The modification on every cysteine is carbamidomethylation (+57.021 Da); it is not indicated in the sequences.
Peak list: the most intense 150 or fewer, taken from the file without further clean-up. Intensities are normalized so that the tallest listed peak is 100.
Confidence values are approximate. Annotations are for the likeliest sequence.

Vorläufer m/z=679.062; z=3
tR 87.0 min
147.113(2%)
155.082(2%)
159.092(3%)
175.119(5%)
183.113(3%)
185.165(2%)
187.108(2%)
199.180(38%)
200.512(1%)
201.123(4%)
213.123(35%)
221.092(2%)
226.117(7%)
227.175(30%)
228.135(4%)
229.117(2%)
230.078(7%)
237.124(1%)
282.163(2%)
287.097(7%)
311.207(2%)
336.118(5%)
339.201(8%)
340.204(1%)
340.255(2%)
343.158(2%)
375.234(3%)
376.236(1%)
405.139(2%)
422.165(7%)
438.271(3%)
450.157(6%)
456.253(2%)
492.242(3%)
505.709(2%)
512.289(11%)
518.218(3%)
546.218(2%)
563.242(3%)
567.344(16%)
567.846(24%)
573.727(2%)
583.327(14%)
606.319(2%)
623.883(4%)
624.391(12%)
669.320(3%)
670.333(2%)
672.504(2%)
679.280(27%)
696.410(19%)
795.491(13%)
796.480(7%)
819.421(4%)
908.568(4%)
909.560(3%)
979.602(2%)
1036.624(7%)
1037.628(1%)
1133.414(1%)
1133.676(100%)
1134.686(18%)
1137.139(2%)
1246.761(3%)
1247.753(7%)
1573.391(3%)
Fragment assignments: 175.119 (y1), 375.234 (y3), 512.289 (y4), 583.327 (y5), 696.410 (y6), 908.568 (y8), 979.602 (y9), 1036.624 (y10), 1133.676 (y11), 567.344 (y11^2+), 1246.761 (y12), 623.883 (y12^2+), 227.175 (b2), 340.255 (b3), 199.180 (a2), 155.082 (PG internal), 183.113 (SL-H2O internal), 201.123 (SL internal), 221.092 (GY internal), 226.117 (PGA internal), 228.135 (LN internal), 230.078 (ND internal), 287.097 (NDG internal), 336.118 (DGY internal), 339.201 (LPGA internal), 343.158 (LND internal), 438.271 (PGALV internal), 450.157 (NDGY internal), 340.204 (LPGA internal isotope), 376.236 (y3 isotope), 1037.628 (y10 isotope), 1134.686 (y11 isotope)
Hits:
1. LLLNDGYLPGALVLAHSLR, probability 0.99
Calculated mass: 2034.1626 Da; Source protein: glycogenin glucosyltransferase (SMACR_06637, A0A8S8ZK61); Taxon: Sordaria macrospora

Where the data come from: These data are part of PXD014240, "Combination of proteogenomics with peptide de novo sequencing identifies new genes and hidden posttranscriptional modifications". Organism of origin: Sordaria macrospora. Conditions of this sample: strain: R19027 (wild type); genotype: wild type; genome: PRJNA391581; material: mycelium; time: 7 days; medium: BMM liquid medium; method: trypsin digestion, pH 8. The sample was digested using trypsin.